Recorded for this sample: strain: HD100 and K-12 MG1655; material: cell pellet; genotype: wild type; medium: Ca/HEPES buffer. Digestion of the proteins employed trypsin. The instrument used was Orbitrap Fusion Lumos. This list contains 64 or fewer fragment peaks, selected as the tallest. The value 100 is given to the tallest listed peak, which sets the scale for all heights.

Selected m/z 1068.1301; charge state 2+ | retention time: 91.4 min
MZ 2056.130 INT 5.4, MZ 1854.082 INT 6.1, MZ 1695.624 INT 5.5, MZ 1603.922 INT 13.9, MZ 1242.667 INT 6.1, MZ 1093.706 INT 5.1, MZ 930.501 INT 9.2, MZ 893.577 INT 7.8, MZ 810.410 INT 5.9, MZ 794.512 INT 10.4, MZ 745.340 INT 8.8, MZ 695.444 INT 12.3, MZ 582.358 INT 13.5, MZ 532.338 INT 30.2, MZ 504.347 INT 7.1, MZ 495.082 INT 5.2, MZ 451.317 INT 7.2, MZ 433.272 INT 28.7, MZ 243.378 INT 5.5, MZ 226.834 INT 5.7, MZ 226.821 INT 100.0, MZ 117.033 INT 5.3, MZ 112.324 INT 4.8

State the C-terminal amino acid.
It is lysine (K).

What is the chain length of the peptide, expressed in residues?
Number of residues: 13.

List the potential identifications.
[+304.2071]-QVPWDQALVVIMK[+304.2071] [high, 99%]

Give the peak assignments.
451.317 y1; 582.358 y2; 695.444 y3; 794.512 y4; 893.577 y5; 1603.922 y11; 433.272 b1; 532.338 b2; 930.501 b5; 1242.667 b8; 504.347 a2

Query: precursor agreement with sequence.
Calc. m/z 1068.1308, error -0.6 ppm.

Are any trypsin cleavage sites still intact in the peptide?
Zero missed sites.

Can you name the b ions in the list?
b1, b2, b5 and b8.

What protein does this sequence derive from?
Fimbrial assembly protein (pilQ, Q6MPI6), residues 355 to 367.